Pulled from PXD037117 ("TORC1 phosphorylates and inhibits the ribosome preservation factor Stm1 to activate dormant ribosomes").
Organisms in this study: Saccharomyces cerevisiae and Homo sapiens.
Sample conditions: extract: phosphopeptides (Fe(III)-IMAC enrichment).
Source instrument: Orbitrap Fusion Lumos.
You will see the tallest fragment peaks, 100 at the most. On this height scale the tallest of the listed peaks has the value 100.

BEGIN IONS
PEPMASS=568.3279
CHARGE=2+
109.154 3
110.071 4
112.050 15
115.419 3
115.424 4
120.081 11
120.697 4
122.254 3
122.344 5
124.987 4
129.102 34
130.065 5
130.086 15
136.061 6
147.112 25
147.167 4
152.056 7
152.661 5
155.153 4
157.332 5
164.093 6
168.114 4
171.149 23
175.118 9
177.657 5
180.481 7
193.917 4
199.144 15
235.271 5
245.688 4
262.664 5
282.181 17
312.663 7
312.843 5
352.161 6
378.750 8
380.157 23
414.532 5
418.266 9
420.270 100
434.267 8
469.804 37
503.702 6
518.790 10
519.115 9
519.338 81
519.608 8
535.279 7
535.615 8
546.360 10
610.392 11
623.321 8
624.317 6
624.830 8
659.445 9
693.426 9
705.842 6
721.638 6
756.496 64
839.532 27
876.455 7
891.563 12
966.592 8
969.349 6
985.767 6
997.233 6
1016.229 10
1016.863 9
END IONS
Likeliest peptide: VVT(+79.97)PIKSALK
Assignment confidence: 0.99
Other possibilities: -
Mods: phosphorylation on T3; Formula: C49H91N12O16P; Monoisotopic mass: 1134.6414 Da; Error: -0.1 ppm; Explained intensity: 65%; Precursor neutral mass: 1134.641 Da; Stretches of unproven order: S7-A8
Fragment ions: 147.112 (y1), 418.266 (y4), 546.360 (y5), 659.445 (y6), 756.496 (y7), 378.750 (y7^2+), 518.790 (y9^2+), 199.144 (b2), 380.157 (b3), 876.455 (b8), 129.102 (y1-18), 130.086 (y1-17), 839.532 (y8-98), 420.270 (y8-98^2+), 469.804 (y9-98^2+), 282.181 (b3-98), 891.563 (b9-98), 171.149 (a2), 352.161 (a3), 519.338 (precursor-98^2+), 610.392 (internal PIKSAL)